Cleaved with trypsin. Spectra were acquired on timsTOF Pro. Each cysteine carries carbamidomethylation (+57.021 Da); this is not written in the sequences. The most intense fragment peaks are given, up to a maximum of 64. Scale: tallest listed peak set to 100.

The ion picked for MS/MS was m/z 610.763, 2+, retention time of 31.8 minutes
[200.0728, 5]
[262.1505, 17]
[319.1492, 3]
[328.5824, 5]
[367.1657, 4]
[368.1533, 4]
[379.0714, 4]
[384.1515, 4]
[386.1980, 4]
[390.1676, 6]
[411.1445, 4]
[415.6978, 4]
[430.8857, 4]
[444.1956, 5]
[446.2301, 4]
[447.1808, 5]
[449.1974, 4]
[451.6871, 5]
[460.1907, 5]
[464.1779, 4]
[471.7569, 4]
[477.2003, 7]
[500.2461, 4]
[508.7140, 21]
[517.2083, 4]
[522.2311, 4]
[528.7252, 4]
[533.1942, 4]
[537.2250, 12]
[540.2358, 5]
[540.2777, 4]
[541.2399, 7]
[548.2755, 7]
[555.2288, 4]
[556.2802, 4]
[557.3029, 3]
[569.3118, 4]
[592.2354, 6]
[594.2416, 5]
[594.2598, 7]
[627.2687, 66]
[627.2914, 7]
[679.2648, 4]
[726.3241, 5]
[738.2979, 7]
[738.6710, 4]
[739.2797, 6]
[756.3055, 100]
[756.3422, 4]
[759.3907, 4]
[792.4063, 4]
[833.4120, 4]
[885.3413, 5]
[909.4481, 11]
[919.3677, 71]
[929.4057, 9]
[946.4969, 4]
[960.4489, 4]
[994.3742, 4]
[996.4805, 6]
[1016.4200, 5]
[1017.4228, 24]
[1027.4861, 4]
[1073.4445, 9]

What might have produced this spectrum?
FGPYESYDSR (very strong)

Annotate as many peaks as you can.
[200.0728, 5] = none
[262.1505, 17] = y2
[319.1492, 3] = none
[328.5824, 5] = none
[367.1657, 4] = none
[368.1533, 4] = none
[379.0714, 4] = none
[384.1515, 4] = none
[386.1980, 4] = none
[390.1676, 6] = none
[411.1445, 4] = none
[415.6978, 4] = none
[430.8857, 4] = none
[444.1956, 5] = none
[446.2301, 4] = none
[447.1808, 5] = int. GPYE
[449.1974, 4] = none
[451.6871, 5] = none
[460.1907, 5] = y7^2+
[464.1779, 4] = none
[471.7569, 4] = none
[477.2003, 7] = none
[500.2461, 4] = none
[508.7140, 21] = y8^2+
[517.2083, 4] = none
[522.2311, 4] = y4-H2O
[528.7252, 4] = none
[533.1942, 4] = none
[537.2250, 12] = y9^2+
[540.2358, 5] = y4
[540.2777, 4] = none
[541.2399, 7] = none
[548.2755, 7] = none
[555.2288, 4] = none
[556.2802, 4] = none
[557.3029, 3] = none
[569.3118, 4] = none
[592.2354, 6] = none
[594.2416, 5] = none
[594.2598, 7] = b5
[627.2687, 66] = y5
[627.2914, 7] = none
[679.2648, 4] = none
[726.3241, 5] = none
[738.2979, 7] = y6-H2O
[738.6710, 4] = none
[739.2797, 6] = y6-NH3
[756.3055, 100] = y6
[756.3422, 4] = none
[759.3907, 4] = none
[792.4063, 4] = none
[833.4120, 4] = none
[885.3413, 5] = none
[909.4481, 11] = none
[919.3677, 71] = y7
[929.4057, 9] = none
[946.4969, 4] = none
[960.4489, 4] = none
[994.3742, 4] = none
[996.4805, 6] = none
[1016.4200, 5] = y8
[1017.4228, 24] = none
[1027.4861, 4] = none
[1073.4445, 9] = y9

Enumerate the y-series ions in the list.
y2, y4, y5, y6, y7, y8 and y9.

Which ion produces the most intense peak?
m/z 756.3055 is labelled y6, which refers to the last 6 residues (ESYDSR), charge 1+.

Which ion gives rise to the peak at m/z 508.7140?
Ion: y8^2+. m/z: 508.7140. Corresponds to the last 8 residues (PYESYDSR), charge 2+.

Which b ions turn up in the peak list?
b5.